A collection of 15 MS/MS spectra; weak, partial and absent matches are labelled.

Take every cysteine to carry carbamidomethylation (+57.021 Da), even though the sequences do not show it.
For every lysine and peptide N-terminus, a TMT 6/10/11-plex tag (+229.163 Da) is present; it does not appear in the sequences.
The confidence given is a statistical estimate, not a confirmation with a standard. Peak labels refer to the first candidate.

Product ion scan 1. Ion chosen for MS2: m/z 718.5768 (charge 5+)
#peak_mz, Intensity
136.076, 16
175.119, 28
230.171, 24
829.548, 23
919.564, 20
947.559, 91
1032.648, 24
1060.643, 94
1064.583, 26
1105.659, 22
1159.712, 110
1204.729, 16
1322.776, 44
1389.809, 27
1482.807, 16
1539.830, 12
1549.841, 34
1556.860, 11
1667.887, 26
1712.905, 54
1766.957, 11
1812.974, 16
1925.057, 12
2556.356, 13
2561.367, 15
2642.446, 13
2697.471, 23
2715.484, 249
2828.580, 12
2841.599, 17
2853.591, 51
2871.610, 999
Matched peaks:
m/z 175.119: y1
m/z 1064.583: b7
m/z 1539.830: b12-18
m/z 230.171: tag ion
Peptide call: RELHGQNPVVTPCNKQFLSQFEMQSR, probability 0.60
Neutral mass: 3587.848 Da

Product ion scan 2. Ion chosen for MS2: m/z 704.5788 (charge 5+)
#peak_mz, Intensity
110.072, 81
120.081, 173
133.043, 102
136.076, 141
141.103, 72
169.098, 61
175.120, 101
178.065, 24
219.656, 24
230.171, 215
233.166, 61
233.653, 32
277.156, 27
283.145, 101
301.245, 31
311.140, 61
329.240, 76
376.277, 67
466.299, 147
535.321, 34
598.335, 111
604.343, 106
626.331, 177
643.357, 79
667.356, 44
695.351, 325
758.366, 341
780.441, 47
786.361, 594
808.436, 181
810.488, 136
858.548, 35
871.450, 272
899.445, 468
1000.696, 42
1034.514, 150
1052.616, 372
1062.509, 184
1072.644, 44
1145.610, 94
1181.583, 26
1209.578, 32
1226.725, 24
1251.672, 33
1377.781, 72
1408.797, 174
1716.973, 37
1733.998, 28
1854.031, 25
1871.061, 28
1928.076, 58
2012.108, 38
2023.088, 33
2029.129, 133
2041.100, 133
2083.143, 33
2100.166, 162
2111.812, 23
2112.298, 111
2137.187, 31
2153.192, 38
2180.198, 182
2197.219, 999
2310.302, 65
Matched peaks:
m/z 175.120: y1
m/z 810.488: y4
m/z 1052.616: y6
m/z 1377.781: y9
m/z 1733.998: y12
m/z 1871.061: y13
m/z 1928.076: y14
m/z 2029.129: y15
m/z 2100.166: y16
m/z 2197.219: y17
m/z 2310.302: y18
m/z 329.240: b1
m/z 466.299: b2
m/z 233.653: b2^2+
m/z 626.331: b3
m/z 786.361: b4
m/z 899.445: b5
m/z 1062.509: b6
m/z 1209.578: b7
m/z 1716.973: y12-17
m/z 1854.031: y13-17
m/z 2012.108: y15-17
m/z 2083.143: y16-17
m/z 2180.198: y17-17
m/z 301.245: a1
m/z 598.335: a3
m/z 758.366: a4
m/z 871.450: a5
m/z 1034.514: a6
m/z 1181.583: a7
m/z 141.103: internal PA-28
m/z 169.098: internal PA
m/z 277.156: internal LY
m/z 283.145: internal YF-28
m/z 311.140: internal YF
m/z 110.072: imm. H
m/z 120.081: imm. F
m/z 133.043: imm. C(cam)
m/z 136.076: imm. Y
m/z 230.171: tag ion
Peptide call: VHCCLYFIPATGHSLRPLDIEFMKR, probability 0.99
PTMs: only the fixed ones
Monoisotopic mass: 3517.8555 Da
Error: +0.6 ppm
Neutral mass: 3517.858 Da
Residues whose order the peaks leave open: S14-R16, P17-D19, I20-E21, F22-K24

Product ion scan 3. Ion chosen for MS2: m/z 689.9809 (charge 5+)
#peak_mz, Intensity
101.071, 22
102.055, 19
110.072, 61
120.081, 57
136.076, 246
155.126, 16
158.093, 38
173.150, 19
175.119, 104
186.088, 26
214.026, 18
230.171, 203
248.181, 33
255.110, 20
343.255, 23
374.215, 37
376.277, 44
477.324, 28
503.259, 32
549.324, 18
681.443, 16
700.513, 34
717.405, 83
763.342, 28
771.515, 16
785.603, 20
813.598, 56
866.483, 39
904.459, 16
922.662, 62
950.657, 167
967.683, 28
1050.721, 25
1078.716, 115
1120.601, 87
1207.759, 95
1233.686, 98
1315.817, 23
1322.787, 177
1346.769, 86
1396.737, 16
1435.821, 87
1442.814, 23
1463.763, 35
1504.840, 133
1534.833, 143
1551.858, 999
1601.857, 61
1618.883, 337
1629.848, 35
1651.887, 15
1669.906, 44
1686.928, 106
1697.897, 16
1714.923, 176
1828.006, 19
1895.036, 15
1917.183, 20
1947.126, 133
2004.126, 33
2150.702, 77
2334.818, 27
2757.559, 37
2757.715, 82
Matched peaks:
m/z 175.119: y1
m/z 374.215: y3
m/z 503.259: y4
m/z 763.342: y6
m/z 1120.601: y7
m/z 1233.686: y8
m/z 1346.769: y9
m/z 717.405: y10^2+
m/z 1504.840: y11
m/z 1618.883: y12
m/z 866.483: y13^2+
m/z 1895.036: y14
m/z 343.255: b1
m/z 700.513: b2
m/z 813.598: b3
m/z 950.657: b4
m/z 1078.716: b5
m/z 1207.759: b6
m/z 1322.787: b7
m/z 1551.858: b9
m/z 1714.923: b10
m/z 1828.006: b11
m/z 158.093: y1-17
m/z 1601.857: y12-17
m/z 1534.833: b9-17
m/z 1697.897: b10-17
m/z 785.603: a3
m/z 922.662: a4
m/z 1050.721: a5
m/z 1686.928: a10
m/z 186.088: internal NA
m/z 101.071: imm. Q
m/z 102.055: imm. E
m/z 110.072: imm. H
m/z 136.076: imm. Y
m/z 230.171: tag ion
Peptide call: IKLHQEDNDYINASLIKMEEAQR, probability 0.99
PTMs: only the fixed ones
Monoisotopic mass: 3444.8644 Da
Error: +1.1 ppm
Neutral mass: 3444.868 Da
Residues whose order the peaks leave open: N8-D9, M18-E19, A21-Q22

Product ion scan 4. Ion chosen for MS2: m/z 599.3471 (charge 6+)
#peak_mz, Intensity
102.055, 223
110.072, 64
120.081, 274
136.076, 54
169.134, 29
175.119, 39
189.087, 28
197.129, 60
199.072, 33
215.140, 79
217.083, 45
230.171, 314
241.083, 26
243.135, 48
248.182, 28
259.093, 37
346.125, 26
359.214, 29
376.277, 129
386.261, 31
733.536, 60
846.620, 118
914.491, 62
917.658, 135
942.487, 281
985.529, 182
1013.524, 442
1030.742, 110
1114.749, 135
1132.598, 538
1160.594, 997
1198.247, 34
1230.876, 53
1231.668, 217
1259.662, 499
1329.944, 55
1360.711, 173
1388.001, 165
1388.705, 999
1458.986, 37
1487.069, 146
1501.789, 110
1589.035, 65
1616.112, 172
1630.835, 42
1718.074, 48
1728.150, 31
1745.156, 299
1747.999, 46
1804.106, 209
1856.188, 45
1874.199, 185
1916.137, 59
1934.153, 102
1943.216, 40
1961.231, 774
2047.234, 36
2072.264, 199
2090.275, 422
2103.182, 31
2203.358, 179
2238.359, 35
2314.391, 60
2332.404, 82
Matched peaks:
m/z 376.277: y1
m/z 733.536: y2
m/z 846.620: y3
m/z 917.658: y4
m/z 1030.742: y5
m/z 1388.001: y6
m/z 1487.069: y7
m/z 1616.112: y8
m/z 1745.156: y9
m/z 1874.199: y10
m/z 1961.231: y11
m/z 2090.275: y12
m/z 2203.358: y13
m/z 2332.404: y14
m/z 359.214: b1
m/z 942.487: b7
m/z 1013.524: b8
m/z 1160.594: b9
m/z 1259.662: b10
m/z 1388.705: b11
m/z 1501.789: b12
m/z 1630.835: b13
m/z 1856.188: y10-18
m/z 1943.216: y11-18
m/z 2072.264: y12-18
m/z 2314.391: y14-18
m/z 914.491: a7
m/z 985.529: a8
m/z 1132.598: a9
m/z 1231.668: a10
m/z 1360.711: a11
m/z 189.087: internal ES-28
m/z 199.072: internal ES-18
m/z 215.140: internal EL-28
m/z 217.083: internal ES
m/z 241.083: internal EE-18
m/z 243.135: internal EL
m/z 259.093: internal EE
m/z 346.125: internal ESE
m/z 102.055: imm. E
m/z 120.081: imm. F
m/z 230.171: tag ion
Peptide call: EGRPSGEAFVELESEEEVKLALKK, probability 0.99
PTMs: only the fixed ones
Monoisotopic mass: 3590.0379 Da
Error: +0.3 ppm
Neutral mass: 3590.039 Da
Residues whose order the peaks leave open: G2-E7

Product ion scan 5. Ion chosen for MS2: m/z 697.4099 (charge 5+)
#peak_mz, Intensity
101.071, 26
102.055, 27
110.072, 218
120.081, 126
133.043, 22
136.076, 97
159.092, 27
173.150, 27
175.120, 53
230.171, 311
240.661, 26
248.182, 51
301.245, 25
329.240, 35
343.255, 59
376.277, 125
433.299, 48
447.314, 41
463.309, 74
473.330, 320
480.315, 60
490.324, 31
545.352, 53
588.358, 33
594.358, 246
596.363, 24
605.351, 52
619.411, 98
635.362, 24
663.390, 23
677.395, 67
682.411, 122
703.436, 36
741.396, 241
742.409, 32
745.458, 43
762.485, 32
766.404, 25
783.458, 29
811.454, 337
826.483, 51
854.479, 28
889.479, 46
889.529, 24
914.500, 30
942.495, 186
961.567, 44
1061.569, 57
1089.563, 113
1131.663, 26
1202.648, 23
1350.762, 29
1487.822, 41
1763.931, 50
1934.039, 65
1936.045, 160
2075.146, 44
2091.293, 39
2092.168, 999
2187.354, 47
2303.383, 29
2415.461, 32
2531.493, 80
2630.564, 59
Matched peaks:
m/z 376.277: y1
m/z 447.314: y2
m/z 663.390: y4
m/z 2187.354: y14
m/z 2415.461: y16
m/z 343.255: b1
m/z 480.315: b2
m/z 240.661: b2^2+
m/z 594.358: b3
m/z 741.396: b4
m/z 854.479: b5
m/z 677.395: b4-64
m/z 826.483: a5
m/z 101.071: imm. Q
m/z 102.055: imm. E
m/z 110.072: imm. H
m/z 230.171: tag ion
Peptide call: LHNM[+15.9949]IVDLDNVVKKVQAAQSEAK, probability 0.99
PTMs: oxidation on M4
Monoisotopic mass: 3482.0102 Da
Error: +0.8 ppm
Neutral mass: 3482.013 Da
Residues whose order the peaks leave open: V6-D7, L8-D9, N10-Q19, S20-E21

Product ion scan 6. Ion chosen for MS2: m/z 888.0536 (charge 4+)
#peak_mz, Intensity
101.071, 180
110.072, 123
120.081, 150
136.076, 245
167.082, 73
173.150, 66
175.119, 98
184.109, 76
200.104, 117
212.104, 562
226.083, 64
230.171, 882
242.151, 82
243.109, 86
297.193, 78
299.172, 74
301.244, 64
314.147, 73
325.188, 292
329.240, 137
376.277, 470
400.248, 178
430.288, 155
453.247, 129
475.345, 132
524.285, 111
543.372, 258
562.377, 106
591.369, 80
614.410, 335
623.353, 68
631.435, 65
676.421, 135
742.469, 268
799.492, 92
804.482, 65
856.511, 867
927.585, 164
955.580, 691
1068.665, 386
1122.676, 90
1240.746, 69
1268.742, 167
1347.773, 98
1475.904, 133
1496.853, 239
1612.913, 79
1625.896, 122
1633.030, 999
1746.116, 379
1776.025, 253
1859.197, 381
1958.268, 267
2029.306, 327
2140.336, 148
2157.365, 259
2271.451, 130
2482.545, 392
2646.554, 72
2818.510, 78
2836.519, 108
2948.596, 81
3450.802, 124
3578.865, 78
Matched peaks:
m/z 376.277: y1
m/z 591.369: y3
m/z 1633.030: y8
m/z 1746.116: y9
m/z 1859.197: y10
m/z 1958.268: y11
m/z 2029.306: y12
m/z 2157.365: y13
m/z 329.240: b1
m/z 430.288: b2
m/z 543.372: b3
m/z 614.410: b4
m/z 742.469: b5
m/z 799.492: b6
m/z 856.511: b7
m/z 955.580: b8
m/z 1068.665: b9
m/z 2140.336: y13-17
m/z 301.244: a1
m/z 927.585: a8
m/z 184.109: internal PN-28
m/z 200.104: internal AQ
m/z 212.104: internal PN
m/z 242.151: internal IQ
m/z 243.109: internal QGG
m/z 299.172: internal QAV
m/z 314.147: internal AQGG
m/z 325.188: internal LPN
m/z 453.247: internal PNIQ
m/z 524.285: internal PNIQA
m/z 623.353: internal PNIQAV
m/z 101.071: imm. Q
m/z 230.171: tag ion
Peptide call: VTIAQGGVLPNIQAVLLPKKTESQK, probability 0.99
PTMs: only the fixed ones
Monoisotopic mass: 3548.1841 Da
Error: +0.3 ppm
Neutral mass: 3548.185 Da
Residues whose order the peaks leave open: P10-I12, P18-E22, S23-Q24

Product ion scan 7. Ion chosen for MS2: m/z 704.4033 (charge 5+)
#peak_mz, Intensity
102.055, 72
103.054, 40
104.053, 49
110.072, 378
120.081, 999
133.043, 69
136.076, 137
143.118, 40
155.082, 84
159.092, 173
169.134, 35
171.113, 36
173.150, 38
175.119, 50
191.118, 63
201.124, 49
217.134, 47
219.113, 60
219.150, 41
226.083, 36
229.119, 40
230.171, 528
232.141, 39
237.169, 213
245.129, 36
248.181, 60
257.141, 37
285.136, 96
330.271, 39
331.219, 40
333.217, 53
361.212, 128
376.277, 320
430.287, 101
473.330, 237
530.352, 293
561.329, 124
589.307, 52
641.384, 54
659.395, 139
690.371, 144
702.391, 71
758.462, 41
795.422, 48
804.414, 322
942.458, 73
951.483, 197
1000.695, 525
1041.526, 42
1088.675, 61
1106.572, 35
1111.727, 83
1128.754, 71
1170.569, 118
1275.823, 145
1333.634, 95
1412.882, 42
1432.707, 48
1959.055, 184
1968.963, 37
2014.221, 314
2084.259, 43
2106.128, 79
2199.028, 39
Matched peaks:
m/z 376.277: y1
m/z 1000.695: y5
m/z 1128.754: y6
m/z 1275.823: y7
m/z 1412.882: y8
m/z 361.212: b1
m/z 589.307: b3
m/z 702.391: b4
m/z 1959.055: b13
m/z 2106.128: b14
m/z 1111.727: y6-17
m/z 333.217: a1
m/z 143.118: internal AV-28
m/z 171.113: internal AV
m/z 201.124: internal LD-28
m/z 229.119: internal LD
m/z 257.141: internal FH-28
m/z 285.136: internal FH
m/z 102.055: imm. E
m/z 104.053: imm. M
m/z 110.072: imm. H
m/z 120.081: imm. F
m/z 159.092: imm. W
m/z 230.171: tag ion
Peptide call: MPMIWLDLKEAGDFHFQPAVKK, probability 0.90
PTMs: only the fixed ones
Monoisotopic mass: 3516.9801 Da
Error: +0.0 ppm
Neutral mass: 3516.980 Da
Residues whose order the peaks leave open: P2-M3, W5-D13, P18-K21

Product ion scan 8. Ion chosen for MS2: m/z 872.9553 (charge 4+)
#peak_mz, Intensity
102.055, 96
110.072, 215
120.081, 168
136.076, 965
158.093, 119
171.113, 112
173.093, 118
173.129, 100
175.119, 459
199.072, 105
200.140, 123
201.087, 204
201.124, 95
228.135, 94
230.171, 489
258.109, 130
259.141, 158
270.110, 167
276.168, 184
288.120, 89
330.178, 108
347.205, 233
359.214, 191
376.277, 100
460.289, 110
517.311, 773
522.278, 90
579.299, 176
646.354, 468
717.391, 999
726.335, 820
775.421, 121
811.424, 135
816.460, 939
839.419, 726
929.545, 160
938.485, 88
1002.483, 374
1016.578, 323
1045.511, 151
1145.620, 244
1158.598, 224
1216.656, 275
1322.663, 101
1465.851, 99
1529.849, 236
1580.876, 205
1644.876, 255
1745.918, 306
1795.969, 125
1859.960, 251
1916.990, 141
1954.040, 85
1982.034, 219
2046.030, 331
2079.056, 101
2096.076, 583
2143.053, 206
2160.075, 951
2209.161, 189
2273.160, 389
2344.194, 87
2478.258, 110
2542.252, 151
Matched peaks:
m/z 175.119: y1
m/z 276.168: y2
m/z 347.205: y3
m/z 460.289: y4
m/z 517.311: y5
m/z 646.354: y6
m/z 717.391: y7
m/z 816.460: y8
m/z 929.545: y9
m/z 1016.578: y10
m/z 1145.620: y11
m/z 1216.656: y12
m/z 359.214: b1
m/z 522.278: b2
m/z 579.299: b3
m/z 726.335: b4
m/z 839.419: b5
m/z 1002.483: b6
m/z 1529.849: b9
m/z 1644.876: b10
m/z 1745.918: b11
m/z 1859.960: b12
m/z 1916.990: b13
m/z 2046.030: b14
m/z 2160.075: b15
m/z 2273.160: b16
m/z 2344.194: b17
m/z 158.093: y1-17
m/z 259.141: y2-17
m/z 330.178: y3-17
m/z 775.421: b5-64
m/z 938.485: b6-64
m/z 1465.851: b9-64
m/z 1580.876: b10-64
m/z 1795.969: b12-64
m/z 1982.034: b14-64
m/z 2096.076: b15-64
m/z 2143.053: b15-17
m/z 2209.161: b16-64
m/z 2542.252: b19-18
m/z 811.424: a5
m/z 171.113: internal LG
m/z 173.093: internal AT
m/z 173.129: internal SL-28
m/z 200.140: internal NI-28
m/z 201.087: internal AE
m/z 201.124: internal SL
m/z 228.135: internal NI
m/z 258.109: internal AEG
m/z 270.110: internal AES-18
m/z 288.120: internal AES
m/z 102.055: imm. E
m/z 136.076: imm. Y
m/z 230.171: tag ion
Peptide call: EYGM[+15.9949]IYLGKDTNGENIAESLVAEGLATR, probability 0.99
PTMs: oxidation on M4
Monoisotopic mass: 3487.7910 Da
Error: +0.3 ppm
Neutral mass: 3487.792 Da
Residues whose order the peaks leave open: L7-K9

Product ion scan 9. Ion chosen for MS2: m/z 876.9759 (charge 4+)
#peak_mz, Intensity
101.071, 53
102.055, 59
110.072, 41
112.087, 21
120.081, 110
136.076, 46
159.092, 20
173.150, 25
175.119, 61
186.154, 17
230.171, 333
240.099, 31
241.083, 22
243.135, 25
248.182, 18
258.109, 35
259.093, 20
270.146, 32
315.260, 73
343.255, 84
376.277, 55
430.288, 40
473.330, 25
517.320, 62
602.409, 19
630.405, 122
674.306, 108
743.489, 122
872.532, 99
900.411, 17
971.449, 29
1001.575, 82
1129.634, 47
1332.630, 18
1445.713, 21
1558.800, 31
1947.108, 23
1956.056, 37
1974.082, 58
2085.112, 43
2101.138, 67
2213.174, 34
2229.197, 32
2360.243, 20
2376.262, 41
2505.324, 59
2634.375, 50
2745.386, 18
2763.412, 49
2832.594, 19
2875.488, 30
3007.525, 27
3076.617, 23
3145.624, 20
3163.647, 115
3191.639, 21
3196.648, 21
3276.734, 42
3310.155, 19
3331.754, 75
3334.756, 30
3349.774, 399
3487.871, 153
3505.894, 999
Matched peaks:
m/z 175.119: y1
m/z 674.306: y6
m/z 1332.630: y12
m/z 1445.713: y13
m/z 1558.800: y14
m/z 2101.138: y17
m/z 2229.197: y18
m/z 2376.262: y19
m/z 2875.488: y23
m/z 343.255: b1
m/z 430.288: b2
m/z 517.320: b3
m/z 630.405: b4
m/z 743.489: b5
m/z 872.532: b6
m/z 1001.575: b7
m/z 1129.634: b8
m/z 1947.108: b13
m/z 900.411: y8-17
m/z 971.449: y9-17
m/z 1956.056: y16-17
m/z 2745.386: y22-17
m/z 3145.624: y26-17
m/z 315.260: a1
m/z 602.409: a4
m/z 101.071: imm. Q
m/z 102.055: imm. E
m/z 112.087: imm. R-17
m/z 120.081: imm. F
m/z 230.171: tag ion
Peptide call: ISSLLEEQFQQGKLLACIASRPGQCGR, probability 0.99
PTMs: only the fixed ones
Monoisotopic mass: 3503.8747 Da
Error: -0.1 ppm
Neutral mass: 3503.874 Da
Residues whose order the peaks leave open: Q11-K13, A16-R21, P22-G26

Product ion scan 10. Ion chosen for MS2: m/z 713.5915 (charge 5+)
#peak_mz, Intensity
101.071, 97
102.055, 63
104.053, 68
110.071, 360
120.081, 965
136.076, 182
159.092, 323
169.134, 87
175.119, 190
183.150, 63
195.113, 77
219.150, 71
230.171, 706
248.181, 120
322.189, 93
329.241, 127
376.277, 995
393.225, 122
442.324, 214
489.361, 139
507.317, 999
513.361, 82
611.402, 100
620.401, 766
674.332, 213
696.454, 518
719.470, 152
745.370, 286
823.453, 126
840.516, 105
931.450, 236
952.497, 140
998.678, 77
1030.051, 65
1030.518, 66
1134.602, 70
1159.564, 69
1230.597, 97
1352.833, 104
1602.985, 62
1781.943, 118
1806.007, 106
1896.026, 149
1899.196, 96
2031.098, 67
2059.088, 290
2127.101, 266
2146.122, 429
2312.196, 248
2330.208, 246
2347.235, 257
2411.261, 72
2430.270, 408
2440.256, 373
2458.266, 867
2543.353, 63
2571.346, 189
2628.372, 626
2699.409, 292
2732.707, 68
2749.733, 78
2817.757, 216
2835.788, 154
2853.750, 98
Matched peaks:
m/z 376.277: y1
m/z 507.317: y2
m/z 620.401: y3
m/z 719.470: y4
m/z 674.332: b5
m/z 745.370: b6
m/z 931.450: b7
m/z 1030.518: b8
m/z 1159.564: b9
m/z 1230.597: b10
m/z 1781.943: b13
m/z 2127.101: b16-18
m/z 2312.196: b18-17
m/z 2440.256: b19-17
m/z 101.071: imm. Q
m/z 102.055: imm. E
m/z 104.053: imm. M
m/z 110.071: imm. H
m/z 120.081: imm. F
m/z 136.076: imm. Y
m/z 159.092: imm. W
m/z 230.171: tag ion
Peptide call: ASNGDAWVEAHGKLYSPSQIGAFVLMK, probability 0.90
PTMs: only the fixed ones
Monoisotopic mass: 3562.9215 Da
Error: -0.1 ppm
Neutral mass: 3562.921 Da
Residues whose order the peaks leave open: A1-D5, H11-K13, L14-F23

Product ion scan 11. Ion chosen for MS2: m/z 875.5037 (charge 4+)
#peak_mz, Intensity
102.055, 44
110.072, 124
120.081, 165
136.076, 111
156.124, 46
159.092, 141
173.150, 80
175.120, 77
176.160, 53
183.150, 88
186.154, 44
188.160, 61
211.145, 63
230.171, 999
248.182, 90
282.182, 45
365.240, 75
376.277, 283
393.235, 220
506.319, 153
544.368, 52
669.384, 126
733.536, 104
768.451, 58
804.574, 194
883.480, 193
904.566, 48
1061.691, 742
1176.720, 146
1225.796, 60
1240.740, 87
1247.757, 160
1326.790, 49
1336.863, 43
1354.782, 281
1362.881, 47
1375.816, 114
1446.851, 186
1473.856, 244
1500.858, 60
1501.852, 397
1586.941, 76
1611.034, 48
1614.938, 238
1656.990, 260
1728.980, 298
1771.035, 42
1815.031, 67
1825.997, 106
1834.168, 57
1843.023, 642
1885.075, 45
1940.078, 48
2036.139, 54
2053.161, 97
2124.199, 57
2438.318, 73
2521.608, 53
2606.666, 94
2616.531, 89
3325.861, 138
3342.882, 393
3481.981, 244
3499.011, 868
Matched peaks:
m/z 376.277: y1
m/z 733.536: y2
m/z 804.574: y3
m/z 1061.691: y5
m/z 1176.720: y6
m/z 1247.757: y7
m/z 1375.816: y8
m/z 1446.851: y9
m/z 1656.990: y11
m/z 1771.035: y12
m/z 1885.075: y13
m/z 2616.531: y17
m/z 393.235: b1
m/z 506.319: b2
m/z 669.384: b3
m/z 768.451: b4
m/z 883.480: b5
m/z 1240.740: b6
m/z 1354.782: b7
m/z 1501.852: b8
m/z 1614.938: b9
m/z 1728.980: b10
m/z 1843.023: b11
m/z 1940.078: b12
m/z 2053.161: b13
m/z 2124.199: b14
m/z 2438.318: b17
m/z 1825.997: b11-17
m/z 2036.139: b13-17
m/z 365.240: a1
m/z 1326.790: a7
m/z 1473.856: a8
m/z 1586.941: a9
m/z 1815.031: a11
m/z 3499.011: precursor
m/z 183.150: internal PL-28
m/z 211.145: internal PL
m/z 282.182: internal PLA
m/z 120.081: imm. F
m/z 136.076: imm. Y
m/z 159.092: imm. W
m/z 230.171: tag ion
Peptide call: YLYVDKNFINNPLAQADWAAKK, probability 0.99
PTMs: only the fixed ones
Monoisotopic mass: 3497.9846 Da
Error: +0.3 ppm
Neutral mass: 3497.986 Da
Residues whose order the peaks leave open: W18-A19

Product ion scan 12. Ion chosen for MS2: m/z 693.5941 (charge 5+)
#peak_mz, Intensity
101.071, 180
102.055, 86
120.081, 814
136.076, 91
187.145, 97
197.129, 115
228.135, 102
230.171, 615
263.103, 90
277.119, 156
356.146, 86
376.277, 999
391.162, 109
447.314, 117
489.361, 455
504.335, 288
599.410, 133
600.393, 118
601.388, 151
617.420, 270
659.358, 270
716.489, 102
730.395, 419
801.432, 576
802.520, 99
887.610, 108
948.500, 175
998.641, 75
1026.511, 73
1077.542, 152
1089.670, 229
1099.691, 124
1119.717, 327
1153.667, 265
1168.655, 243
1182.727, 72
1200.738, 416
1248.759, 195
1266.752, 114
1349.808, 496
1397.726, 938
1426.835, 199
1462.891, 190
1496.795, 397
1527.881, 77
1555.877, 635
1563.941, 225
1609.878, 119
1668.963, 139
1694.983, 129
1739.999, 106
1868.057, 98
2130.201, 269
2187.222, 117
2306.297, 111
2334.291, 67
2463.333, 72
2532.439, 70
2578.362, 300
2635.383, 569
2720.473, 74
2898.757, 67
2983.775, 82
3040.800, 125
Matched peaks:
m/z 376.277: y1
m/z 489.361: y2
m/z 617.420: y3
m/z 716.489: y4
m/z 1168.655: b8
m/z 1397.726: b11
m/z 1496.795: b12
m/z 1609.878: b13
m/z 2130.201: b15
m/z 2187.222: b16
m/z 2334.291: b17
m/z 2463.333: b18
m/z 2578.362: b19
m/z 2635.383: b20
m/z 599.410: y3-18
m/z 600.393: y3-17
m/z 2306.297: a17
m/z 228.135: internal VQ
m/z 277.119: internal FE
m/z 101.071: imm. Q
m/z 102.055: imm. E
m/z 120.081: imm. F
m/z 136.076: imm. Y
m/z 230.171: tag ion
Peptide call: IRPTVQEDGGDVIYKGFEDGIVQLK, probability 0.99
PTMs: only the fixed ones
Monoisotopic mass: 3462.9331 Da
Error: +0.3 ppm
Neutral mass: 3462.934 Da
Residues whose order the peaks leave open: I1-D8, G9-D11, Y14-K15

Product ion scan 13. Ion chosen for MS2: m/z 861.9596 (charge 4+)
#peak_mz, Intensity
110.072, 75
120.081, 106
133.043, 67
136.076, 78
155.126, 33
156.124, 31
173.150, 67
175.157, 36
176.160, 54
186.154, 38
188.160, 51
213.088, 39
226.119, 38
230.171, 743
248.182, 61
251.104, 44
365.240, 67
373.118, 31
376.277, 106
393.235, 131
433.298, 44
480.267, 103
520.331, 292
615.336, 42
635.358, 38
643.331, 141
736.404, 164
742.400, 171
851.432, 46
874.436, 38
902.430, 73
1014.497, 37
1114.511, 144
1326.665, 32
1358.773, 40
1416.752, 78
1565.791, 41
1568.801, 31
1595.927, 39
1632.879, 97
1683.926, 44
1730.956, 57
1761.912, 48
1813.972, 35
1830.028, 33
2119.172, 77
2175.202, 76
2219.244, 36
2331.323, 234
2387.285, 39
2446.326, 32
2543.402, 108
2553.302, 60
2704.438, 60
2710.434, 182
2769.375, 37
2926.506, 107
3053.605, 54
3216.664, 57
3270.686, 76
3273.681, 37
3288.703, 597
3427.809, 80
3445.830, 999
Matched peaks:
m/z 376.277: y1
m/z 520.331: y3
m/z 635.358: y4
m/z 736.404: y5
m/z 851.432: y6
m/z 1014.497: y7
m/z 1632.879: y10
m/z 1761.912: y11
m/z 2119.172: y12
m/z 2331.323: y14
m/z 2543.402: y16
m/z 393.235: b1
m/z 480.267: b2
m/z 643.331: b3
m/z 742.400: b4
m/z 902.430: b5
m/z 1114.511: b7
m/z 1326.665: b9
m/z 1683.926: b10
m/z 365.240: a1
m/z 615.336: a3
m/z 874.436: a5
m/z 373.118: internal CPD
m/z 120.081: imm. F
m/z 133.043: imm. C(cam)
m/z 136.076: imm. Y
m/z 230.171: tag ion
Peptide call: YSYVCPDLVKEFNKYDTDGSK, probability 0.98
PTMs: only the fixed ones
Monoisotopic mass: 3443.8094 Da
Error: -0.0 ppm
Neutral mass: 3443.809 Da
Residues whose order the peaks leave open: P6-D7, L8-V9, F12-K14, G19-S20

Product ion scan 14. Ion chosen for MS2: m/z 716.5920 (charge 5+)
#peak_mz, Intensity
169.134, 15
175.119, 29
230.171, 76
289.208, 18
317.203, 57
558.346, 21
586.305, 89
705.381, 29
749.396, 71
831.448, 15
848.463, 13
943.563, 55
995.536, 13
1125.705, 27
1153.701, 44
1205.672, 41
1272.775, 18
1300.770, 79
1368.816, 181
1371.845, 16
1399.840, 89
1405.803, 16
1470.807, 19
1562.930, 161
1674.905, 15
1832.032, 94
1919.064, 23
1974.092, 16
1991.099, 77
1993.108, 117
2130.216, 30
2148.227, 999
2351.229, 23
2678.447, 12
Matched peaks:
m/z 175.119: y1
m/z 1470.807: y10
m/z 2351.229: y17
m/z 2678.447: y20
m/z 558.346: b3
m/z 705.381: b4
m/z 230.171: tag ion
Peptide call: ISQM[+15.9949]PVILTPLHFDRDPLQKQPSCQR, probability 0.60
Neutral mass: 3577.924 Da

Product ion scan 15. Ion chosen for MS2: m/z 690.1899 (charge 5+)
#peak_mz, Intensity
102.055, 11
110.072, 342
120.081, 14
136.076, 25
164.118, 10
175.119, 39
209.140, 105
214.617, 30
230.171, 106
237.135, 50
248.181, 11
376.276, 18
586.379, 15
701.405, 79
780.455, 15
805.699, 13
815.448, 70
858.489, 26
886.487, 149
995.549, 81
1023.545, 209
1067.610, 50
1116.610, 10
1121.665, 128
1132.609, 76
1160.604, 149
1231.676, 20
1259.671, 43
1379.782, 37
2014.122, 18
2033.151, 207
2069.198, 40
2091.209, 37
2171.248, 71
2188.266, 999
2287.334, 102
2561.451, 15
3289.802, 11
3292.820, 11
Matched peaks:
m/z 175.119: y1
m/z 1121.665: y7
m/z 2091.209: y15
m/z 2188.266: y16
m/z 2287.334: y17
m/z 2561.451: y19
m/z 586.379: b4
m/z 701.405: b5
m/z 815.448: b6
m/z 886.487: b7
m/z 1023.545: b8
m/z 1160.604: b9
m/z 1259.671: b10
m/z 2171.248: y16-17
m/z 858.489: a7
m/z 995.549: a8
m/z 1132.609: a9
m/z 1231.676: a10
m/z 209.140: internal HV-28
m/z 237.135: internal HV
m/z 110.072: imm. H
m/z 120.081: imm. F
m/z 230.171: tag ion
Peptide call: VGSLDNAHHVPGGGNVKIDSQKLNFR, probability 0.90
PTMs: only the fixed ones
Monoisotopic mass: 3445.9151 Da
Error: -0.6 ppm
Neutral mass: 3445.913 Da
Residues whose order the peaks leave open: V1-L4, G12-D19, S20-F25

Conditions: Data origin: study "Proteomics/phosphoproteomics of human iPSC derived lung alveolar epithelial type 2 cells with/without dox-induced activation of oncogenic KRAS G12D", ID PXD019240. The analysed material came from Homo sapiens. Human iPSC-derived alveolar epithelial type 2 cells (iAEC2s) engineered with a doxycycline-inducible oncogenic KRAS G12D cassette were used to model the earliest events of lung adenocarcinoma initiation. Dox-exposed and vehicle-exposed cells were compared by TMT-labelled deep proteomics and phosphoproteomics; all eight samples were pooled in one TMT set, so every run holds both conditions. Digest: trypsin. Instrument = Q Exactive HF-X. Fragments with a clear isotope pattern were recalculated as singly charged ions.